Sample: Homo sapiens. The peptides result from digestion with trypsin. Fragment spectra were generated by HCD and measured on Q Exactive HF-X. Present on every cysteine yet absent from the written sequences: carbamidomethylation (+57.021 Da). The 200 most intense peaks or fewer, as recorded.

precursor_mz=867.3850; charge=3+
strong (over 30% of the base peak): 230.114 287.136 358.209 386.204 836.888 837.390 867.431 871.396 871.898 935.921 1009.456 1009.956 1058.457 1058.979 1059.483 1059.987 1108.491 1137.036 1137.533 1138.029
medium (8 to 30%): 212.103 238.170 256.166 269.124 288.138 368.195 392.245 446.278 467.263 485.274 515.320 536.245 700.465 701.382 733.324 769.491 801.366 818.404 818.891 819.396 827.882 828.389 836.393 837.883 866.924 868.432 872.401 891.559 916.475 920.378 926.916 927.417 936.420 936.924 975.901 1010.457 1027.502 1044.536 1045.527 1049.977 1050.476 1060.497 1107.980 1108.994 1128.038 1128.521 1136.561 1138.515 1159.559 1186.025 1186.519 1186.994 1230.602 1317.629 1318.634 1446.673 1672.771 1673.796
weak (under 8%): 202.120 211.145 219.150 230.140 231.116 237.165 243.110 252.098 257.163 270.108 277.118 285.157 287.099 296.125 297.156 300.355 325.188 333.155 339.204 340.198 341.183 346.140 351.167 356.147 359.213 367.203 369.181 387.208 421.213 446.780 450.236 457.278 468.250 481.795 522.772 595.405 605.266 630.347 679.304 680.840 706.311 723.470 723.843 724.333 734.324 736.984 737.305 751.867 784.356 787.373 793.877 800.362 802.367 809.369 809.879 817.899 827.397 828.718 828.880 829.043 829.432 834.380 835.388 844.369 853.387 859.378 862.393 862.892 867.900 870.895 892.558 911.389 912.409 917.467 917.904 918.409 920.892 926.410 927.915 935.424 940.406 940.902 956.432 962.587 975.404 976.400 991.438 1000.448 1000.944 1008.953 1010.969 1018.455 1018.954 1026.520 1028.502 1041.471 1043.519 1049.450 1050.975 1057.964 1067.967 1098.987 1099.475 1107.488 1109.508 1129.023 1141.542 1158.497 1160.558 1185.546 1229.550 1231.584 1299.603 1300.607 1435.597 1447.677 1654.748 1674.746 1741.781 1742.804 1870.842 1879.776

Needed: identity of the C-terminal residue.
Lysine, symbol K.

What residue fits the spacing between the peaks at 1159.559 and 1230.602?
The interval measures 71.043 and matches alanine (A), residue mass 71.037.

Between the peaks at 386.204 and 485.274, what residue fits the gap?
A residue mass of 99.068, that of valine (V), matches the observed gap of 99.070.

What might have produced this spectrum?
1. TQGVVFES(ph)PEESADQSQADR(+6)DSK(+4) - 99%

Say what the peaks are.
y2 +SK(+4) (238.170) | y4 +R(+6)D (515.320) | y5 +D (630.347) | y6 +A (701.382) | y8 +SQ (916.475) | y9 +Q (1044.536) | y9++ (522.772) | y10 +D (1159.559) | y11 +A (1230.602) | y12 +S (1317.629) | y13 +E (1446.673) | y13++ (723.843) | y15 +PE (1672.771) | y15++ (836.888) | y19++ (1107.980) | y21++ +GV (1186.025) | b2 +TQ (230.114) | b3 +G (287.136) | b4 +V (386.204) | b5 +V (485.274) | y9-H2O (1026.520) | y9-NH3 (1027.502) | y10-H2O (1141.542) | y12-NH3 (1300.607) | y15-H2O (1654.748) | y15-H2O++ (827.882) | y16-H3PO4 (1741.781) | y16-H3PO4++ (871.396) | y16-H2O++ (911.389) | y17-H3PO4 (1870.842) | y17-H3PO4++ (935.921) | y17-H2O++ (975.901) | y18-H3PO4++ (1009.456) | y19-H3PO4++ (1058.979) | y19-NH3++ (1099.475) | y21-H3PO4++ (1137.036) | b2-H2O (212.103) | b3-H2O (269.124) | b3-NH3 (270.108) | b4-H2O (368.195) | b4-NH3 (369.181) | b5-H2O (467.263) | b5-NH3 (468.250) | b11-H3PO4 (1185.546) | a2 (202.120) | a4 (358.209) | a5 (457.278) | int. GVV (256.166) | int. FE (277.118) | int. QGV (285.157) | int. PEE (356.147) | b2 iso1 (231.116) | b3 iso1 (288.138) | a4 iso1 (359.213) | b4 iso1 (387.208) | y15-H2O++ iso1 (828.389) | y15++ iso1 (837.390) | y16-H3PO4++ iso1 (871.898) | y16-H3PO4++ iso2 (872.401) | y17-H3PO4++ iso1 (936.420) | y17-H3PO4++ iso2 (936.924) | y17-H2O++ iso1 (976.400) | y18-H3PO4++ iso1 (1009.956) | y18-H3PO4++ iso2 (1010.457) | y9-NH3 iso1 (1028.502) | y19-H3PO4++ iso1 (1059.483) | y19-H3PO4++ iso2 (1059.987) | y19-H3PO4++ iso3 (1060.497) | y21-H3PO4++ iso1 (1137.533) | y21-H3PO4++ iso2 (1138.029) | y10 iso1 (1160.558) | y21++ iso1 (1186.519) | y12 iso1 (1318.634) | y13 iso1 (1447.677)

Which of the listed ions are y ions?
y2, y4, y5, y6, y8, y9, y10, y11, y12, y13, y15, y19 and y21.